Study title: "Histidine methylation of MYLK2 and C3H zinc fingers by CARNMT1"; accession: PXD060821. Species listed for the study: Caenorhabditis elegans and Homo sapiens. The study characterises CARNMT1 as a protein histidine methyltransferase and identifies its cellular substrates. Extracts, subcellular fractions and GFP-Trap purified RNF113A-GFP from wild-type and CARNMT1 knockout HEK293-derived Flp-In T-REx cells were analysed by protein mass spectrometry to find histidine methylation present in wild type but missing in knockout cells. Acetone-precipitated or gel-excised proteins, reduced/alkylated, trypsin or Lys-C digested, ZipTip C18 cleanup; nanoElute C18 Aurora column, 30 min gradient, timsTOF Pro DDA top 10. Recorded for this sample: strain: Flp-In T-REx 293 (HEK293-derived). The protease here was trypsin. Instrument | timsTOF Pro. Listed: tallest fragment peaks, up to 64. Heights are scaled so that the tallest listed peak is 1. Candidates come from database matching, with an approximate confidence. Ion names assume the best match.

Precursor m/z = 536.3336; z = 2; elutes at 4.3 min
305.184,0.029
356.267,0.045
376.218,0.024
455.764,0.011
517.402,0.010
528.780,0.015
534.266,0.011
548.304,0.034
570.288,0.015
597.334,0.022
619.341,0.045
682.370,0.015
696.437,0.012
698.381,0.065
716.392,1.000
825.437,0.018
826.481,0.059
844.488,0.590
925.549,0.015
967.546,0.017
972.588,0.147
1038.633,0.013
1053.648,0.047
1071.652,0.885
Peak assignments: 305.184 y3; 356.267 b3; 376.218 y4; 548.304 y6; 619.341 y7; 696.437 b7; 698.381 y8-H2O; 716.392 y8; 826.481 y9-H2O; 844.488 y9; 925.549 b10; 972.588 y10; 1071.652 parent
Peptide matches:
* VKKPATAAGTK	99%
Precursor error: +7.3 ppm; Explained intensity: 94%; Protein: Histone H1.3 (H1-3, P16402); Position in protein: 159-169; Taxon: Homo sapiens; Observed mass: 1070.653 Da; Order not shown by the fragments: T6-A7, G9-T10